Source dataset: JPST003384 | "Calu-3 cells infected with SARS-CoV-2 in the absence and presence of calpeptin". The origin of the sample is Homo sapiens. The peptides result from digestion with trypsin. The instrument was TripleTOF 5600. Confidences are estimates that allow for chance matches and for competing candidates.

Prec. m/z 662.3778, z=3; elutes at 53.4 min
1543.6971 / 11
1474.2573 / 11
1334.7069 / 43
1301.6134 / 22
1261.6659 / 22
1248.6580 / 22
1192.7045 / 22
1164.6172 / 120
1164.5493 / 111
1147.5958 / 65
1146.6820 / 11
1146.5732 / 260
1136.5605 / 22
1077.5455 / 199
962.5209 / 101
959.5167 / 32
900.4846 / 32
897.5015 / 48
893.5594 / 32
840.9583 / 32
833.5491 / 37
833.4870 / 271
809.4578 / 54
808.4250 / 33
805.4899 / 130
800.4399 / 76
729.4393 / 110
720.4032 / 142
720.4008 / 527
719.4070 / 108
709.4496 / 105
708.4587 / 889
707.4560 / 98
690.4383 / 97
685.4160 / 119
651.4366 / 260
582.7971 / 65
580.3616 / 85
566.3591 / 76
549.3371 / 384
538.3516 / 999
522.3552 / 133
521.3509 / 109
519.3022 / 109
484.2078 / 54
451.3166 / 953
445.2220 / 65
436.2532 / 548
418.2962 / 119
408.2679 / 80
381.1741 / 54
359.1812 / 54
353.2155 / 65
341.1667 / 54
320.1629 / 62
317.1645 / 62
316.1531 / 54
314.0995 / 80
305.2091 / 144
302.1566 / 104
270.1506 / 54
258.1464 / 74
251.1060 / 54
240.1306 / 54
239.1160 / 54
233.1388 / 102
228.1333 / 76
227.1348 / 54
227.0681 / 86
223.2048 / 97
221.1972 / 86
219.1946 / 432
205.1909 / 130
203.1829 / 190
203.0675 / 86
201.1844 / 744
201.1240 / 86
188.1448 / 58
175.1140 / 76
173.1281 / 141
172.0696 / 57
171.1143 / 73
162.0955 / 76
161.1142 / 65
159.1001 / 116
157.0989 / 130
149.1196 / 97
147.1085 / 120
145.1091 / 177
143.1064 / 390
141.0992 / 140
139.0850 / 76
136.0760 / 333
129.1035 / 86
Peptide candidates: {"[iTRAQ8plex]-MLNGLEDSIGLSK[iTRAQ8plex]": "99%"}
Monoisotopic mass: 1984.1124 Da
Bond coverage: 10 of 12
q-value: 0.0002
Protein match: Leucine-rich PPR motif-containing protein, mitochondrial (LRPPRC, P42704)
Location: 1164-1176
Taxon: Homo sapiens
Order taken from the database: N3-G4, S8-I9
Identified fragments: 451.3166 y1 +K[iTRAQ8plex] | 538.3516 y2 +S | 651.4366 y3 +L | 708.4587 y4 +G | 436.2532 b1 +[iTRAQ8plex]-M | 549.3371 b2 +L | 720.4008 b4 +NG | 833.4870 b5 +L | 962.5209 b6 +E | 1077.5455 b7 +D | 1334.7069 b10 +SIG | 690.4383 y4-H2O | 1146.5732 b8-H2O | 521.3509 a2 | 805.4899 a5 | 171.1143 internal GL | 173.1281 internal SI-CO | 201.1240 internal SI | 203.0675 internal DS | 228.1333 internal LN | 258.1464 internal SIG | 316.1531 internal DSI